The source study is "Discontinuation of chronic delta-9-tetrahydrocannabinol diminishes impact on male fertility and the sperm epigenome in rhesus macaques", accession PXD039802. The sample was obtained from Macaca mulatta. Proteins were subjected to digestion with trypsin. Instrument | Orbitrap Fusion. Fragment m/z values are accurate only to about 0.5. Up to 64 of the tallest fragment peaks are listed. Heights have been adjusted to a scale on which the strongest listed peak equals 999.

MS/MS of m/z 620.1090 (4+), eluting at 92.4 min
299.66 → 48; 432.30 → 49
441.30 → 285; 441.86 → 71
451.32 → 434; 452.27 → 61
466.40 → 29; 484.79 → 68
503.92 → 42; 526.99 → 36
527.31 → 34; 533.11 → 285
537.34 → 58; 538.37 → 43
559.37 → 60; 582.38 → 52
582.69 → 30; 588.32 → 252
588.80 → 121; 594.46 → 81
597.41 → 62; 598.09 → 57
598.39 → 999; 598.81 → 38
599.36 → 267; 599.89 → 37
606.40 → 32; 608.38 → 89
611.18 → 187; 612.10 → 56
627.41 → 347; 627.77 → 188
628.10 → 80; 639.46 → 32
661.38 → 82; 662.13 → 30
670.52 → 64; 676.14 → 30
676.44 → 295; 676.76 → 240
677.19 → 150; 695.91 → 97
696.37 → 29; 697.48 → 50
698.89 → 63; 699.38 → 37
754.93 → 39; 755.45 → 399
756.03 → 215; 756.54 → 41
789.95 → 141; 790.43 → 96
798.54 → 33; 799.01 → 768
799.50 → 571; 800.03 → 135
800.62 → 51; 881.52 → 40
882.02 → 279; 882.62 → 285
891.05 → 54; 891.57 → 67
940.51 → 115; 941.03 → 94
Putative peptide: (+304.21)-HRLEDIEQALSPSVFK(+304.21) - 0.99
Modifications: a TMTpro tag on the N-terminus and a TMTpro tag on K16
Monoisotopic mass: 2476.3935 Da
Error: +5.4 ppm
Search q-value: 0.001
Assignments: 451.32 (y1); 697.48 (y3); 881.52 (y5); 441.30 (y5 2+); 698.89 (b9 2+); 755.45 (b10 2+); 799.01 (b11 2+); 533.11 (b11 3+); 891.05 (b13 2+); 594.46 (b13 3+); 627.41 (b14 3+); 676.76 (b15 3+); 789.95 (b11-H2O 2+); 882.02 (b13-H2O 2+); 598.39 (y2 or b2); 940.51 (y14 2+ or b14 2+); 452.27 (y1 13C)